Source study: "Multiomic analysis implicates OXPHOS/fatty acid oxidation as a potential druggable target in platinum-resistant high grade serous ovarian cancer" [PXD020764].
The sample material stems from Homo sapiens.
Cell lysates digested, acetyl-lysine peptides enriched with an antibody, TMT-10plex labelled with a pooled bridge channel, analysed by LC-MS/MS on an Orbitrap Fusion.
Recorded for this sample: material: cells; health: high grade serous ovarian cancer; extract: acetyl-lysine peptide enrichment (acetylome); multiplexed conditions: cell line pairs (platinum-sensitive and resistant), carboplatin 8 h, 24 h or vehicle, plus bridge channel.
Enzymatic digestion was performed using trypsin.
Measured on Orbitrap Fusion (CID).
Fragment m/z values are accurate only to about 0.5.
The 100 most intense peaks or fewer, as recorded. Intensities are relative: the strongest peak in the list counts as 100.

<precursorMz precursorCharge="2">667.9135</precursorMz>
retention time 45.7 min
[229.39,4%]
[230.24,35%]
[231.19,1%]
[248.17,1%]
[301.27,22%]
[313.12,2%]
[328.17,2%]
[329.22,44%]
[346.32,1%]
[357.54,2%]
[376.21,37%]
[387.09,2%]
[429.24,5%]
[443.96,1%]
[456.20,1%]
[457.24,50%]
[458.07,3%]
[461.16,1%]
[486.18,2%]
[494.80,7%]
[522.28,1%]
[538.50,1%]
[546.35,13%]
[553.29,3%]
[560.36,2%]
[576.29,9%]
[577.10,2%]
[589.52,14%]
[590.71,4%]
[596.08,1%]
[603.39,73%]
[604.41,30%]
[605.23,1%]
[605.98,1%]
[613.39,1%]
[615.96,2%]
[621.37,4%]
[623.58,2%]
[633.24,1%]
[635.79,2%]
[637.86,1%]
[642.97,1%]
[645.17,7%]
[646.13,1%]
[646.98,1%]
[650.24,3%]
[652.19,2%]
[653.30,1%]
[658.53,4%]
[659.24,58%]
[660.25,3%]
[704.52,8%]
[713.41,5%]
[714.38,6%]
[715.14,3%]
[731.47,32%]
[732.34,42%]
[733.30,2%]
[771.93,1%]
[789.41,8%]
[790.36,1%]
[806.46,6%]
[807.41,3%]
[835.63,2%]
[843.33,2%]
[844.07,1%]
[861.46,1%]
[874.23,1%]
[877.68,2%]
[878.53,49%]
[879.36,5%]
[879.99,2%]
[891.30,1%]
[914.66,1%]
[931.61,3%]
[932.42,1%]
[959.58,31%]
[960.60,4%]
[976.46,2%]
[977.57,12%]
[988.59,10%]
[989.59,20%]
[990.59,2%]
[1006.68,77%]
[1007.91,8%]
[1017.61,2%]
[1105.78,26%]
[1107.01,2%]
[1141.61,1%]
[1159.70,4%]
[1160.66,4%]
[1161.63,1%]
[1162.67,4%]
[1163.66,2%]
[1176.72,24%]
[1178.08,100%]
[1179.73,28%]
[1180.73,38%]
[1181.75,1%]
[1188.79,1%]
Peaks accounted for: 376.21 y1, 546.35 y2, 603.39 y3, 731.47 y4, 878.53 y5, 1006.68 y6, 329.22 b1, 457.24 b2, 732.34 b4, 789.41 b5, 959.58 b6, 713.41 y4-H2O, 988.59 y6-H2O, 989.59 y6-NH3, 301.27 a1, 429.24 a2, 576.29 a3, 931.61 a6, 659.24 precursor-H2O²⁺, 458.07 b2 isotope, 733.30 b4 isotope, 790.36 b5 isotope, 879.36 y5 isotope, 960.60 b6 isotope, 990.59 y6-NH3 isotope
Best match: (tmt)-VQFQGK(ac)K(tmt) - confident, 99%
Theoretical neutral mass: 1333.8124 Da
Precursor mass error: +0.1 ppm
Explained intensity: 57%
Backbone bonds with an ion: 6 of 6
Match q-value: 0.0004
From protein: Lupus La protein (SSB, P05455)
Residues: 355-361
Organism: Homo sapiens
Observed mass: 1333.812 Da
Residues whose order the peaks leave open: none